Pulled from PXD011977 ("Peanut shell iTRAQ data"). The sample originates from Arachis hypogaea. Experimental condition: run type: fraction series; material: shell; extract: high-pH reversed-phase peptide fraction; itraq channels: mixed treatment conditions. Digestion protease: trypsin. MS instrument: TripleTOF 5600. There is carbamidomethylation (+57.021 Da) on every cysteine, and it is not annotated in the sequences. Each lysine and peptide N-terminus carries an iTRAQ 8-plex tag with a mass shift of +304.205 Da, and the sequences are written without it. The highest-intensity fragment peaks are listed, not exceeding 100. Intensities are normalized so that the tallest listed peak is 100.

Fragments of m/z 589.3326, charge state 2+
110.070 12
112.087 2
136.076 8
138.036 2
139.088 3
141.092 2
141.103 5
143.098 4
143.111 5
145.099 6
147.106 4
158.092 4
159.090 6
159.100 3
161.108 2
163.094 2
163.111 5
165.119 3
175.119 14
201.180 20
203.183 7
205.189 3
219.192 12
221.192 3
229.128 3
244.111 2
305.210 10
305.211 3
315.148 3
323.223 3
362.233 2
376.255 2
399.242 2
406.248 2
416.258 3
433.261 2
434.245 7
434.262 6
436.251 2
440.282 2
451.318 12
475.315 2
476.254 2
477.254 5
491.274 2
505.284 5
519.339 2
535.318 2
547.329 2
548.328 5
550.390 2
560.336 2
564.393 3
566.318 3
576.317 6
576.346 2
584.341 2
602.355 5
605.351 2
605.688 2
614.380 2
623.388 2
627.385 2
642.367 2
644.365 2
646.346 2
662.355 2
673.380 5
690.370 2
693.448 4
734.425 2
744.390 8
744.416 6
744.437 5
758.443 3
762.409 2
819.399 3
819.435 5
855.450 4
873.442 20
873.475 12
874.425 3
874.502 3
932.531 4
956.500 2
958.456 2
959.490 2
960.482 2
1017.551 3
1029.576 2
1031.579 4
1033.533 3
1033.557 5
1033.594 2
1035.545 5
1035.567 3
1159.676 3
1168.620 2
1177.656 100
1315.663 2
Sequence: EAAWGLAR
Confidence: 0.99
Modified residues: only the fixed ones
Calculated mass: 1176.6558 Da
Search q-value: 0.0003
Peak annotations: {"immonium R-17": 112.087, "y1-17": 158.092, "immonium W": 159.090, "y1": 175.119, "y2-17": 229.128, "tag ion": 305.211, "y4-17": 399.242, "y4": 416.258, "b1": 434.262, "b2": 505.284, "a3": 548.328, "y6": 673.380, "b4-18": 744.390, "y7": 744.416, "b4": 762.409, "b5": 819.435, "b6": 932.531}